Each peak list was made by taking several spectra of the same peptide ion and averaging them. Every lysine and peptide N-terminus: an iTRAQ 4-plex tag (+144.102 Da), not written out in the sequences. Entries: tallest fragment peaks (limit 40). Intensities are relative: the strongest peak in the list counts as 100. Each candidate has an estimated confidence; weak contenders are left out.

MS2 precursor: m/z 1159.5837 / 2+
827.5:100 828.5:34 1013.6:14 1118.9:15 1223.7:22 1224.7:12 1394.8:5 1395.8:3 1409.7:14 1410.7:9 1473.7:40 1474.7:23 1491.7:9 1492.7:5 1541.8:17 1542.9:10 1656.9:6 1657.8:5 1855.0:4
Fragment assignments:
827.5,y9
1013.6,y11 +SV
1223.7,y13 +PL
1394.8,y15 +GN
1541.8,y16 +M[Oxidation]
1656.9,y17 +D
1855.0,y19 +VV
1491.7,b13
1473.7,b13-H2O
828.5,y9+i
1224.7,y13+i
1395.8,y15+i
1492.7,b13+i
1542.9,y16+i
1657.8,y17+i
Proposed peptides:
1. GM[Oxidation]DVVDM[Oxidation]GNPLSVPVGGATLGR: 0.90
Elemental formula: C94[13C]3H164N27[15N]O33S2 | Intensity explained: 82% | Bonds covered: 7 of 21 | Protein: ATP synthase subunit beta, chloroplastic (atpB, P19366) | Position in protein: 88-109 | Residues the ladder does not order: G1-D3, G8-N9, P10-L11, S12-V13, P14-R22

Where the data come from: This one is from Arabidopsis thaliana. Peptides were fragmented with CID. MS2 resolution: low (0.5 m/z tolerance).